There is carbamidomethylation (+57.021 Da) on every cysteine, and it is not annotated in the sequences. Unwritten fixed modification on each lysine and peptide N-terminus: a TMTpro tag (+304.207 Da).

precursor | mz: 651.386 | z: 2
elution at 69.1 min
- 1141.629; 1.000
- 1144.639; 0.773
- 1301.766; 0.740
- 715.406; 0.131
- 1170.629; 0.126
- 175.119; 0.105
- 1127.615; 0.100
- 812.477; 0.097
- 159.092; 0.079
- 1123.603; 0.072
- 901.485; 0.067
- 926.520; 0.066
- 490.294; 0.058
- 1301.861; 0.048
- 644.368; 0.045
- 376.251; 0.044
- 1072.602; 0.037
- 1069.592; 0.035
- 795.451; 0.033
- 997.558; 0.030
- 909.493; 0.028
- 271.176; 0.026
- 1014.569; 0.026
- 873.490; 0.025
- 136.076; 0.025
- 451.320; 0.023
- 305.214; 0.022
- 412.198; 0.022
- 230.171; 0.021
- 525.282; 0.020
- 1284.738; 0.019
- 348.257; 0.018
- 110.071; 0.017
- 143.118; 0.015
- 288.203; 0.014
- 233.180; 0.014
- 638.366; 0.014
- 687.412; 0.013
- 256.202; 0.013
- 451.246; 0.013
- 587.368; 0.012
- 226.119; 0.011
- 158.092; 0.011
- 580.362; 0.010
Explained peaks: 175.119: y1, 288.203: y2, 587.368: y4, 812.477: y7, 926.520: y8, 376.251: b1, 490.294: b2, 644.368: b4, 715.406: b5, 901.485: b6, 1014.569: b7, 158.092: y1-17, 271.176: y2-17, 795.451: y7-17, 909.493: y8-17, 348.257: a1, 687.412: a5, 873.490: a6, 1301.766: parent, 226.119: internal-PGA, 412.198: internal-PGAW, 525.282: internal-PGAWI, 638.366: internal-PGAWIL, 159.092: immonium W, 305.214: intact tag
Best hit: ANPGAWILR
Estimated confidence: near certain, 99%
Matched intensity: 42%
Bond coverage: 7 of 8
Order taken from the database: P3-G4

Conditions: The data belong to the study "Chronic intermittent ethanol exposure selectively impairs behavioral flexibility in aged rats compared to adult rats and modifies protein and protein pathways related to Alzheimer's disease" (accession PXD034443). The sample originates from Rattus norvegicus. Sample details: material: hippocampus; time: aged (70 weeks old at start); tmt mix: ethanol gavage and water gavage rats; fraction: 14. Protein cleavage by trypsin. Acquisition was done on Q Exactive HF.